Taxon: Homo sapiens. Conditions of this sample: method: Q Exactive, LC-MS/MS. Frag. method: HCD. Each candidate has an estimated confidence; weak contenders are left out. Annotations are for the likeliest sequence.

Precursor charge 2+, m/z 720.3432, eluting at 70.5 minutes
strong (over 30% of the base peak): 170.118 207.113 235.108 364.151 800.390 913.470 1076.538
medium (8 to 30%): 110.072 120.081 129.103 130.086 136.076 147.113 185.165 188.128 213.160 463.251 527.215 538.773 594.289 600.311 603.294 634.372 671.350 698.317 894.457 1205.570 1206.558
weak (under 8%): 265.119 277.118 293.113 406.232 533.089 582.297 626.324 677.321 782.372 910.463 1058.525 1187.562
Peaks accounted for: 147.113 = y1, 406.232 = y4, 463.251 = y5, 600.311 = y6, 671.350 = y7, 800.390 = y8, 913.470 = y9, 1076.538 = y10, 538.773 = y10²⁺, 603.294 = y11²⁺, 235.108 = b2, 364.151 = b3, 527.215 = b4, 129.103 = y1-H2O, 130.086 = y1-NH3, 582.297 = y6-H2O, 782.372 = y8-H2O, 1058.525 = y10-H2O, 1187.562 = y11-H2O, 594.289 = y11-H2O²⁺, 207.113 = a2, 265.119 = internal EY-CO, 277.118 = internal FE, 293.113 = internal EY, 110.072 = imm. H, 120.081 = imm. F, 136.076 = imm. Y
ID: SFEYIEAHGTGTK, firm
Modifications: none
Formula: C64H94N16O22
Calculated mass: 1438.6729 Da
Explained intensity: 76%
From protein: Fatty acid synthase (FASN, P49327)
Location: 286-298
Measured neutral mass: 1438.672 Da
Residues whose order the peaks leave open: S1-F2, T10-T12